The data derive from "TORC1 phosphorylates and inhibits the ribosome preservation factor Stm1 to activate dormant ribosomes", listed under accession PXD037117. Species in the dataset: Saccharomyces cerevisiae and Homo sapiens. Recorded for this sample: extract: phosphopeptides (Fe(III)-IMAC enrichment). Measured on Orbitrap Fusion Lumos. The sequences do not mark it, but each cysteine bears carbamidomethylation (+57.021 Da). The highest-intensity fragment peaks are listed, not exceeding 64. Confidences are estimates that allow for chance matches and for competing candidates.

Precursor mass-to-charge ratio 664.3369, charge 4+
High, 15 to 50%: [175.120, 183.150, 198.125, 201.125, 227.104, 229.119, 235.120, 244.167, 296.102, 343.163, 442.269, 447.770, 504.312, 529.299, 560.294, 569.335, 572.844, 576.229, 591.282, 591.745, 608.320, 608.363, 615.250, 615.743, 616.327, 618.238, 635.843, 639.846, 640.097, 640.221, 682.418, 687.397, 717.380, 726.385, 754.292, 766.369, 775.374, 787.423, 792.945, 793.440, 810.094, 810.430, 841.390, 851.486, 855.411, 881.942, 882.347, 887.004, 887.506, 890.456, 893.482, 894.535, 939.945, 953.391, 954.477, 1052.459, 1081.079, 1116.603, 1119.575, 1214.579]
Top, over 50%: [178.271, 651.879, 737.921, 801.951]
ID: KS(ph)PTMEQAVQTASAHLPAPAAVGRR, probability 95%
Chemical formula: C109H185N36O37PS; Error: +1.0 ppm; Backbone bonds with an ion: 15 of 24; Neutral mass: 2653.318 Da; Order taken from the database: K1-S2, P3-T4, M5-E6, P17-G23
Fragment matches: 175.120 [y1], 198.125 [b2-H3PO4], 296.102 [b2], 447.770 [y9(2+)], 504.312 [y10(2+)], 572.844 [y11(2+)], 608.363 [y12(2+)], 639.846 [precursor-H3PO4(4+)], 640.097 [precursor-H3PO4(4+) 13C], 651.879 [y13(2+)], 687.397 [y14(2+)], 737.921 [y15(2+)], 754.292 [b6], 775.374 [b23(3+)], 792.945 [y16-H2O(2+)], 793.440 [y16-NH3(2+)], 801.951 [y16(2+)], 851.486 [y17(2+)], 855.411 [b8-H3PO4], 882.347 [b7], 887.004 [y18(2+)], 887.506 [y18(2+) 13C], 894.535 [y9], 953.391 [b8], 954.477 [b9-H3PO4], 1052.459 [b9], 1081.079 [y21(2+)]